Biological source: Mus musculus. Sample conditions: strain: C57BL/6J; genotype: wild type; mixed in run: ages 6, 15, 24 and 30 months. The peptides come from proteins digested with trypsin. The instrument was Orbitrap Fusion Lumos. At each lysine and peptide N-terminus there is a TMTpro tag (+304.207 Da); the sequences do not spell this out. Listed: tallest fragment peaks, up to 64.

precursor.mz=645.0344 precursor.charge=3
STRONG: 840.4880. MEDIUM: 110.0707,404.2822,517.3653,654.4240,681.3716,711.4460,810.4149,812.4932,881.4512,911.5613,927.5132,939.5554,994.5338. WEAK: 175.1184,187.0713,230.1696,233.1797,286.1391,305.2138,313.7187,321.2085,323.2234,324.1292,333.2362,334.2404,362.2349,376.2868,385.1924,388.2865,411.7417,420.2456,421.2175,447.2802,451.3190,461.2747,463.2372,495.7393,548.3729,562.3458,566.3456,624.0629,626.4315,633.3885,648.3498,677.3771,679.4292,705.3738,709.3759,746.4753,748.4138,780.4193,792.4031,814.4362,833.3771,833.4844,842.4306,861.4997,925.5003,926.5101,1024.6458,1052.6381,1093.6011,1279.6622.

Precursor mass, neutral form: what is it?
Neutral mass = 3 × (m/z − 1.00728) = 1932.081 Da.

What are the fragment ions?
110.0707	imm H
187.0713	internal GE
286.1391	internal GEV
305.2138	intact tag
324.1292	internal HGE
376.2868	a1
404.2822	b1
411.7417	b5-18^2
461.2747	b6-18^2
517.3653	b2
562.3458	b8^2
626.4315	a3
633.3885	internal AEK
654.4240	b3
677.3771	internal EKD
681.3716	y3
711.4460	b4
746.4753	internal IAEK
748.4138	internal AEKD
792.4031	y4-18
810.4149	y4
812.4932	a5
840.4880	b5
881.4512	y5
911.5613	a6
939.5554	b6
994.5338	y6
1024.6458	a7
1052.6381	b7
1093.6011	y7
1279.6622	y9

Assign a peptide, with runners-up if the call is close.
VLHGEVIAEKDD (99%)

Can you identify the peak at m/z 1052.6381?
m/z 1052.6381, ion b7, the first 7 residues (VLHGEVI), charge 1+.

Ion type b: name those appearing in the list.
b1, b2, b3, b4, b5, b6, b7 and b8.

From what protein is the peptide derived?
Very-long-chain (3R)-3-hydroxyacyl-CoA dehydratase 1 (Hacd1, Q9QY80), residues 270 to 281.